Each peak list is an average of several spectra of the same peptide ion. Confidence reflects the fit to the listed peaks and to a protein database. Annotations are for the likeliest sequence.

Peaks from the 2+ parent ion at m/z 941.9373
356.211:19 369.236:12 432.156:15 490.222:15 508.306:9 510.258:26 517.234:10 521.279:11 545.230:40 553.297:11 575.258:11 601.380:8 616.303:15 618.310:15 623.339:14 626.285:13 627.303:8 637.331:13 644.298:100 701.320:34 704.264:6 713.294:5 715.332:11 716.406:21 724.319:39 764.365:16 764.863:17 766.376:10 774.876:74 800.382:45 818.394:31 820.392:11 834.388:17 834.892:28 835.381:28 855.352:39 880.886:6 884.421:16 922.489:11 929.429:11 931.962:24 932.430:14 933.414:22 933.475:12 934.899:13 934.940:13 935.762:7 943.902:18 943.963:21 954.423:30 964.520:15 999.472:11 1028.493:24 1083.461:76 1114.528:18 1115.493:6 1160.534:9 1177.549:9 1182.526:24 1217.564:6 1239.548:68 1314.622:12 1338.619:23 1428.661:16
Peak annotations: {"490.22": "y4+", "724.32": "y6+ +SF", "855.35": "y7+ +M", "954.42": "y8+ +V", "1083.46": "y9+ +E", "1182.53": "y10+ +V", "1239.55": "y11+ +G", "1338.62": "y12+ +V", "774.88": "y14++ +PI", "818.39": "y15++ +S", "545.23": "b5+", "644.30": "b6+ +V", "701.32": "b7+ +G", "800.38": "b8+ +V", "929.43": "b9+ +E", "1028.49": "b10+ +V", "766.38": "y14-NH3++", "626.29": "b6-H2O+", "517.23": "a5+", "616.30": "a6+", "933.41": "parent-NH3++"}
Top hit: SC[Carbamidomethyl]SPIVGVEVMSFDAER (confidence 0.99)
Mods: carbamidomethylation on C2
Molecular formula: C79H127N21O28S2
Order taken from the database: S1-C2, P4-I5, S12-F13, D14-R17

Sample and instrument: Taxonomy: Zea mays. Ions fragmented via CID.